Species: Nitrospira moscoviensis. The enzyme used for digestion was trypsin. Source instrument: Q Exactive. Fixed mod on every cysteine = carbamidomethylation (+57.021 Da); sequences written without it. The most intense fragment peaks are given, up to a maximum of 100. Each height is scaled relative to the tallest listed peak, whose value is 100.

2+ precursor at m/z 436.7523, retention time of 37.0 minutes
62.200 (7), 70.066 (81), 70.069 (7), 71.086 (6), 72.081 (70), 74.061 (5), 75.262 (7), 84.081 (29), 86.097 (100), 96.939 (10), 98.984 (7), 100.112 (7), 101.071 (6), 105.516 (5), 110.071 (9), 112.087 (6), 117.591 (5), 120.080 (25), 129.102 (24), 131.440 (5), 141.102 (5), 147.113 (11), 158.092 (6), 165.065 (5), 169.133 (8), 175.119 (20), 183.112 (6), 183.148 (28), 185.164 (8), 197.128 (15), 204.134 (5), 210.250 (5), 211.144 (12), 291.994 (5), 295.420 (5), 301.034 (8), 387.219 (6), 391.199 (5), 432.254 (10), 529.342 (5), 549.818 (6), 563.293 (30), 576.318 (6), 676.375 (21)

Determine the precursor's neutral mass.
Multiplying (m/z − 1.00728) by 2 gives a neutral mass of 871.490 Da.

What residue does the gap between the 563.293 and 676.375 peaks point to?
Gap: 113.082 | Match: leucine or isoleucine (L/I) | Residue mass: 113.084

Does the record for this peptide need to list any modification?
No.

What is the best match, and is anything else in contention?
VPLMIGSR
Confidence: 0.99

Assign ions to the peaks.
y1 at 175.119, y4 at 432.254, y5 at 563.293, y6 at 676.375, y7^2+ at 387.219, b2 at 197.128, y1-NH3 at 158.092, a2 at 169.133, int PL-CO at 183.148, int PL at 211.144, imm. P at 70.066, imm. V at 72.081, imm. L/I at 86.097, imm. R-NH3 at 112.087

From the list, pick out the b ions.
b2.

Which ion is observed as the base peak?
The peak at m/z 86.097 is imm. L/I: the immonium ion of leucine or isoleucine.

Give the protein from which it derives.
Fructose-1,6-bisphosphatase class 1 (fbp, A0A0K2GFZ5), residues 304 to 311.